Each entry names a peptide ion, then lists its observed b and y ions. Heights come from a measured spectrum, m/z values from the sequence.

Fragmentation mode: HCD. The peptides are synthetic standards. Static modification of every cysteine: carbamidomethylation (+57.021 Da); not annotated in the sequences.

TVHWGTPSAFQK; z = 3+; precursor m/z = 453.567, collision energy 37
147.113	35	y1
201.123	13	b2
247.142	2	y4²⁺
275.171	32	y2
338.182	100	b3
339.184	40	y6²⁺
390.195	3	b7²⁺
422.240	48	y3
493.277	40	y4
524.262	12	b4
580.309	90	y5
677.362	39	y6
682.331	13	b6
866.416	2	b8

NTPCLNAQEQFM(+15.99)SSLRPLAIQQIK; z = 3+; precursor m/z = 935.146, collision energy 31
147.113	31	y1
216.098	55	b2
260.197	34	y2
313.151	9	b3
388.255	20	y3
473.181	9	b4
516.314	27	y4
533.840	6	y9²⁺
586.265	7	b5
629.398	12	y5
633.898	7	y11²⁺
677.414	15	y12²⁺
700.435	8	y6
750.932	11	y13²⁺
771.345	6	b7
824.466	25	y14²⁺
888.495	43	y15²⁺
910.572	30	y8
953.017	68	y16²⁺
1017.046	66	y17²⁺
1052.565	68	y18²⁺
1066.673	8	y9
1109.586	100	y19²⁺
1166.128	64	y20²⁺
1246.143	33	y21²⁺
1294.670	70	y22²⁺
1353.821	12	y12

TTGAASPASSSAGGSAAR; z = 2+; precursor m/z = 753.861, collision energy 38
175.119	10	y1
203.103	5	b2
260.124	11	b3
331.161	7	b4
402.198	5	b5
509.749	9	y12²⁺
518.268	11	y6
589.305	6	y7
676.337	8	y8
763.369	12	y9
850.401	19	y10
921.438	15	y11
1018.491	100	y12
1105.523	41	y13
1176.560	16	y14
1304.619	5	y16

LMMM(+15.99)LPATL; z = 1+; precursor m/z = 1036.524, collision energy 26
233.150	6	y2
245.132	4	b2
376.172	11	b3
401.239	80	y4
514.324	31	y5
523.208	92	b4
636.292	100	b5
661.359	6	y6
733.345	10	b6
792.399	13	y7
804.382	21	b7
905.429	29	b8

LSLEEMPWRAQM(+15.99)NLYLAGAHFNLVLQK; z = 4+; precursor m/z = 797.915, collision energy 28
147.113	11	y1
201.123	36	b2
275.171	8	y2
314.207	5	b3
388.255	12	y3
443.250	10	b4
487.324	4	y4
499.793	6	y8²⁺
563.822	6	y10²⁺
572.293	6	b5
599.341	10	y11²⁺
607.305	3	b10²⁺
655.883	5	y12²⁺
703.333	6	b6
714.451	3	y6
737.414	12	y13²⁺
829.442	100	y21³⁺
858.416	4	b14²⁺
861.519	8	y7
873.122	39	y22³⁺
916.137	52	y23³⁺
924.495	4	y16²⁺
959.151	58	y24³⁺
996.846	32	y25³⁺
998.578	11	y8
1025.856	25	y26³⁺
1126.637	9	y10
1197.674	9	y11
1310.758	4	y12

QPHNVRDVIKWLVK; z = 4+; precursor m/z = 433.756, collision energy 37
147.113	100	y1
246.181	76	y2
273.176	12	y4²⁺
283.144	6	b7³⁺
337.223	3	y5²⁺
359.265	42	y3
366.699	3	b6²⁺
502.968	6	y12³⁺
530.288	9	b9²⁺
545.345	41	y4
628.398	2	y10²⁺
673.440	9	y5
685.419	2	y11²⁺
786.524	2	y6
1059.569	7	b9

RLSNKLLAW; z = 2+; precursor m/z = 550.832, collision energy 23
205.097	22	y1
270.192	1	b2
276.134	39	y2
356.727	5	b6²⁺
357.224	3	b3
389.218	7	y3
413.269	24	b7²⁺
448.787	100	b8²⁺
471.267	4	b4
502.302	3	y4
599.362	10	b5
712.446	18	b6
825.531	33	b7
896.568	10	b8
944.556	1	y8

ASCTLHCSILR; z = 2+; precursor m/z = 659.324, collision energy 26
159.076	3	b2
175.119	20	y1
288.203	10	y2
319.107	4	b3
393.208	12	y6²⁺
420.155	12	b4
449.750	3	y7²⁺
488.319	17	y4
500.274	12	y8²⁺
533.239	8	b5
580.289	71	y9²⁺
623.805	37	y10²⁺
648.350	61	y5
670.298	30	b6
785.409	100	y6
830.328	7	b7
898.493	31	y7
917.360	3	b8
999.540	27	y8
1030.444	7	b9
1143.529	13	b10
1159.571	7	y9

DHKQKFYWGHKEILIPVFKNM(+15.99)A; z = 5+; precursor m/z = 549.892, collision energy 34
237.090	6	y2
253.093	70	b2
313.652	5	y5²⁺
319.174	8	b5²⁺
351.133	36	y3
381.188	12	b3
392.709	13	b6²⁺
411.713	82	y7²⁺
443.216	3	b10³⁺
474.240	18	b7²⁺
479.228	28	y4
485.914	5	b11³⁺
509.247	12	b4
519.294	4	y13³⁺
528.928	19	b12³⁺
566.623	46	b13³⁺
567.280	28	b8²⁺
595.791	4	b9²⁺
604.318	75	b14³⁺
626.297	100	y5
637.342	16	b5
642.012	15	b15³⁺
664.320	8	b10²⁺
707.386	4	b17³⁺
725.365	19	y6
728.368	6	b11²⁺
792.889	13	b12²⁺
822.418	26	y7
849.431	23	b13²⁺
905.973	27	b14²⁺
947.473	3	b7
962.515	3	b15²⁺

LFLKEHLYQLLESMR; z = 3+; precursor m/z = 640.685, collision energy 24
175.119	5	y1
261.160	54	b2
374.244	4	b3
384.724	3	b6²⁺
393.191	13	y3
441.266	20	b7²⁺
520.266	15	y8²⁺
522.234	40	y4
522.797	28	b8²⁺
586.827	42	b9²⁺
631.381	23	b5
635.318	91	y5
643.369	60	b10²⁺
645.337	5	y10²⁺
699.911	23	b11²⁺
748.402	49	y6
768.440	21	b6
773.906	20	y12²⁺
830.448	100	y13²⁺
873.468	5	b14²⁺
876.461	41	y7
881.524	15	b7
903.982	26	y14²⁺
1039.524	21	y8
1044.588	6	b8

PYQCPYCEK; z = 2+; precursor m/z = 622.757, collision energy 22
147.113	8	y1
261.123	71	b2
276.155	10	y2
348.655	2	y5²⁺
389.182	55	b3
436.186	16	y3
492.699	22	y7²⁺
549.213	34	b4
574.231	24	y8²⁺
599.249	6	y4
646.265	2	b5
696.302	79	y5
809.329	7	b6
856.333	79	y6
969.359	6	b7
984.391	100	y7
1098.402	11	b8
1147.455	39	y8

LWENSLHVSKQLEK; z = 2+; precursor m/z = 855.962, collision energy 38
147.113	55	y1
276.155	50	y2
300.171	100	b2
389.239	31	y3
484.780	17	y8²⁺
517.298	32	y4
645.393	23	y5
732.425	83	y6
831.493	39	y7
880.431	49	b7
968.552	52	y8
979.500	20	b8
1066.532	19	b9
1081.636	18	y9
1168.668	14	y10
1282.711	20	y11
1411.754	16	y12